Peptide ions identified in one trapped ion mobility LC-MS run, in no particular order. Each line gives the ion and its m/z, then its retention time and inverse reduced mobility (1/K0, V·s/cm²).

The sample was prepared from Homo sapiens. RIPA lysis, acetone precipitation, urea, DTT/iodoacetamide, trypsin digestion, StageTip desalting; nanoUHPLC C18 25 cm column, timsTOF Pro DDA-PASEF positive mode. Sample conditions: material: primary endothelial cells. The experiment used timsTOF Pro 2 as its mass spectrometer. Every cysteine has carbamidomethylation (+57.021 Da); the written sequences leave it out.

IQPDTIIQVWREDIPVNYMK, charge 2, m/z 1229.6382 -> 1/K0 1.294, RT 59.0 min
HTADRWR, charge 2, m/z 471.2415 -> 1/K0 0.800, RT 5.8 min
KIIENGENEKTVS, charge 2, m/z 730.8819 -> 1/K0 0.949, RT 8.4 min
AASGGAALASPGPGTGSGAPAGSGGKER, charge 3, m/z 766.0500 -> 1/K0 1.039, RT 11.9 min
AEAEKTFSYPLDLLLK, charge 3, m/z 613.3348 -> 1/K0 0.773, RT 56.8 min
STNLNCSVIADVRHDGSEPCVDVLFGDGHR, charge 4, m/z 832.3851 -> 1/K0 0.994, RT 43.5 min
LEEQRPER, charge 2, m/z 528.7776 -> 1/K0 0.840, RT 6.2 min
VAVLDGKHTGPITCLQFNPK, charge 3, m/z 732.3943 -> 1/K0 0.944, RT 35.5 min
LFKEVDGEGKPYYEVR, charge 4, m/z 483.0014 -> 1/K0 0.821, RT 22.1 min
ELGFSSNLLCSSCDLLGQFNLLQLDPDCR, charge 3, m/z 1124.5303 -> 1/K0 1.072, RT 63.3 min
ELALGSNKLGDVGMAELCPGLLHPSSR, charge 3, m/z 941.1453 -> 1/K0 1.109, RT 50.4 min
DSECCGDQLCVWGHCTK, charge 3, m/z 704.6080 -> 1/K0 0.913, RT 23.7 min
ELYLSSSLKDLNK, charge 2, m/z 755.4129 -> 1/K0 1.046, RT 32.5 min
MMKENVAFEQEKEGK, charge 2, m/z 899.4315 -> 1/K0 1.061, RT 12.5 min
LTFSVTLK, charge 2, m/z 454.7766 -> 1/K0 0.779, RT 37.5 min
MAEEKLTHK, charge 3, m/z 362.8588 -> 1/K0 0.650, RT 6.5 min
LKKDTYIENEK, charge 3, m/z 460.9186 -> 1/K0 0.787, RT 7.5 min
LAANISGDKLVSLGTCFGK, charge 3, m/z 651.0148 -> 1/K0 0.913, RT 42.2 min
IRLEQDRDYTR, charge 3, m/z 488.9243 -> 1/K0 0.757, RT 10.4 min
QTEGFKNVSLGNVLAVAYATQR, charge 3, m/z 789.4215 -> 1/K0 1.055, RT 52.5 min
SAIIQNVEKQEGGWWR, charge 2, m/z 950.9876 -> 1/K0 1.123, RT 38.0 min
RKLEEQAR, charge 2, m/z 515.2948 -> 1/K0 0.821, RT 2.7 min
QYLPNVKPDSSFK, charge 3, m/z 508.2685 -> 1/K0 0.792, RT 24.4 min
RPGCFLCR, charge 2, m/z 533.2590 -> 1/K0 0.848, RT 12.8 min
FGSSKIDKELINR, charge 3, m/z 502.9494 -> 1/K0 0.797, RT 17.4 min
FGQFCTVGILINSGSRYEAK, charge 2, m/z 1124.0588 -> 1/K0 1.325, RT 46.8 min
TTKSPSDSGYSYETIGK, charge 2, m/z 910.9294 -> 1/K0 1.065, RT 14.7 min
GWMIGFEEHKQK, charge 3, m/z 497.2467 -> 1/K0 0.739, RT 26.2 min
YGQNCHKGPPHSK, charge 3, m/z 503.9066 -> 1/K0 0.741, RT 2.7 min
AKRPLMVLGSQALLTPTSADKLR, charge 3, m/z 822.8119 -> 1/K0 1.058, RT 38.2 min
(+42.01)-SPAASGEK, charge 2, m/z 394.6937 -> 1/K0 0.701, RT 6.8 min
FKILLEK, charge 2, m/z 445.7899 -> 1/K0 0.791, RT 26.7 min
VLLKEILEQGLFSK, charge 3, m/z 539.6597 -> 1/K0 0.811, RT 54.9 min
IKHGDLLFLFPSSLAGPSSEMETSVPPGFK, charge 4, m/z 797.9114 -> 1/K0 0.961, RT 59.2 min
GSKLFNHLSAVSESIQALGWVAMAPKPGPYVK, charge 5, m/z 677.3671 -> 1/K0 0.963, RT 58.5 min
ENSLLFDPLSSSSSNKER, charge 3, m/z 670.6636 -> 1/K0 0.881, RT 39.5 min
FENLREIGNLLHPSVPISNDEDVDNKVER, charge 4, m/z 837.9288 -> 1/K0 1.048, RT 47.1 min
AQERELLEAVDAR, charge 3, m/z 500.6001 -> 1/K0 0.815, RT 24.1 min
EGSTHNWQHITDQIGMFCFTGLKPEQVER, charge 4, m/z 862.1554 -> 1/K0 1.017, RT 50.9 min
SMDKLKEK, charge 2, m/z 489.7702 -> 1/K0 0.805, RT 5.9 min
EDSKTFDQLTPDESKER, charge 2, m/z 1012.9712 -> 1/K0 1.105, RT 15.6 min
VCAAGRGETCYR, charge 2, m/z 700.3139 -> 1/K0 0.953, RT 7.2 min
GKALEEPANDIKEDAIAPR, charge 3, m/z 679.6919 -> 1/K0 0.922, RT 20.8 min
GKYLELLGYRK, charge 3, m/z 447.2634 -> 1/K0 0.744, RT 24.7 min
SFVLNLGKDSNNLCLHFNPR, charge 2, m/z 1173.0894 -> 1/K0 1.260, RT 46.2 min
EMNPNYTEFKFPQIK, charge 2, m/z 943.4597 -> 1/K0 1.122, RT 42.6 min
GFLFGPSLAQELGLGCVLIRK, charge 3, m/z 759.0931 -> 1/K0 0.975, RT 61.8 min
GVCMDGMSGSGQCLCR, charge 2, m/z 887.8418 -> 1/K0 1.040, RT 20.4 min
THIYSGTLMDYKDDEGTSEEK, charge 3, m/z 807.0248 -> 1/K0 0.931, RT 21.2 min
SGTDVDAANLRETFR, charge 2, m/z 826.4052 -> 1/K0 1.072, RT 23.7 min
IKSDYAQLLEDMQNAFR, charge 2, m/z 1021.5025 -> 1/K0 1.151, RT 57.7 min
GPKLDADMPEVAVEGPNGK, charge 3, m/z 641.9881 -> 1/K0 0.926, RT 29.8 min
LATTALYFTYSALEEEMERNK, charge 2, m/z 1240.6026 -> 1/K0 1.415, RT 58.6 min
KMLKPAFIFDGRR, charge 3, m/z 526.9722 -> 1/K0 0.849, RT 24.6 min
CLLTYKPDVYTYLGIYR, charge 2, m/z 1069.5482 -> 1/K0 1.195, RT 52.6 min
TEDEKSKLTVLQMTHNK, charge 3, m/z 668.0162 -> 1/K0 0.917, RT 17.0 min
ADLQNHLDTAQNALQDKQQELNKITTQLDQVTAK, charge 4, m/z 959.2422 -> 1/K0 1.063, RT 46.2 min
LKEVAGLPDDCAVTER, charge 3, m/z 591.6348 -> 1/K0 0.807, RT 22.9 min
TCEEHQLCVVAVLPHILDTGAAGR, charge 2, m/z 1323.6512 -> 1/K0 1.316, RT 53.1 min
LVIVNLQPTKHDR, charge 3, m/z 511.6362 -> 1/K0 0.783, RT 23.6 min
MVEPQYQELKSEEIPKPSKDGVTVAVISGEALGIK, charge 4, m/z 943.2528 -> 1/K0 1.104, RT 47.5 min
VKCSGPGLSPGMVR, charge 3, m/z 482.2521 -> 1/K0 0.778, RT 17.0 min
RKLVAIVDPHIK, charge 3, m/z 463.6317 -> 1/K0 0.797, RT 18.6 min
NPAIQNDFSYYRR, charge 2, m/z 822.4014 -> 1/K0 1.060, RT 22.7 min